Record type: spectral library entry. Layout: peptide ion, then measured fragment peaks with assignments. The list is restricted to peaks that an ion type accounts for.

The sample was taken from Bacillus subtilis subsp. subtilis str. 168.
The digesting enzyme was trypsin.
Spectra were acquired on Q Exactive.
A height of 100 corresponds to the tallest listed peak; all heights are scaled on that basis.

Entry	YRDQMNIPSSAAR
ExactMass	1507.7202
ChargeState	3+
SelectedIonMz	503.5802
M/Z,Relative (%),Annotation
588.308,100,y6
808.334,56,b6
491.259,24,y5
136.076,19,Imm-Y
175.119,18,y1
563.259,15,b4
404.223,11,y4
Match probability: 0.99

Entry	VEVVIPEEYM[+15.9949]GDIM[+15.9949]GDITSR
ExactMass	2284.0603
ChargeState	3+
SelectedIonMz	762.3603
M/Z,Relative (%),Annotation
328.186,100,b3
229.118,92,b2
427.256,34,b4
201.123,33,a2
227.103,23,PE internal
356.144,21,PEE internal
648.329,21,y6
136.076,20,Imm-Y
199.144,17,VV internal
441.269,16,EVVI internal
175.119,15,y1
171.149,14,VV-CO internal
476.281,14,y4
363.198,13,y3
795.361,10,y7
1080.490,9,y10
908.442,8,y8
199.108,8,PE-CO internal
312.227,6,VVI internal
844.455,6,y8-CH4SO
213.161,5,VI internal
399.261,4,a4
262.147,4,y2
185.165,4,VI-CO internal
310.179,3,b3-H2O
Match probability: 0.99